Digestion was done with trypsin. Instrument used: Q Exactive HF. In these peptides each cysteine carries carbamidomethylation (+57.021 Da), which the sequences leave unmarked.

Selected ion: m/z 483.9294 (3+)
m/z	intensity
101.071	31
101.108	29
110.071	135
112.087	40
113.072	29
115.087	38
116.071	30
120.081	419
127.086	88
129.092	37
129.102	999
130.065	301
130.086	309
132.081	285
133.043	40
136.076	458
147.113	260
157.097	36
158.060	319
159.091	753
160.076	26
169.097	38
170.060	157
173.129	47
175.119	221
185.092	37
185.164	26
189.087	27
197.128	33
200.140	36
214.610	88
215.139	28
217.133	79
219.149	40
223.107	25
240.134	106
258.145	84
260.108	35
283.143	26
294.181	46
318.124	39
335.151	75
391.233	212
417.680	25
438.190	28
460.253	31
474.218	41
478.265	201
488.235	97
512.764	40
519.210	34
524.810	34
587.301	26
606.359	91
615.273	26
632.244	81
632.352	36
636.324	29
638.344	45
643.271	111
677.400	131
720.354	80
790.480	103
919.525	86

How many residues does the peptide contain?
Peptide length = 12 residues.

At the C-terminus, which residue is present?
K = lysine.

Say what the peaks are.
147.113 = y1 +K; 294.181 = y2 +F; 391.233 = y3 +P; 478.265 = y4 +S; 606.359 = y5 +K; 677.400 = y6 +A; 790.480 = y7 +I; 919.525 = y8 +E; 632.352 = y11++ +SEK; 129.102 = y1-H2O; 130.086 = y1-NH3; 460.253 = y4-H2O; 643.271 = b5-NH3; 474.218 = internal SEKE; 101.108 = K immonium; 120.081 = F immonium; 159.091 = W immonium

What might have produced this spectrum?
WSEKEIAKSPFK (confident, 99%)

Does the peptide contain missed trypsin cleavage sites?
2, namely after K4 and K8.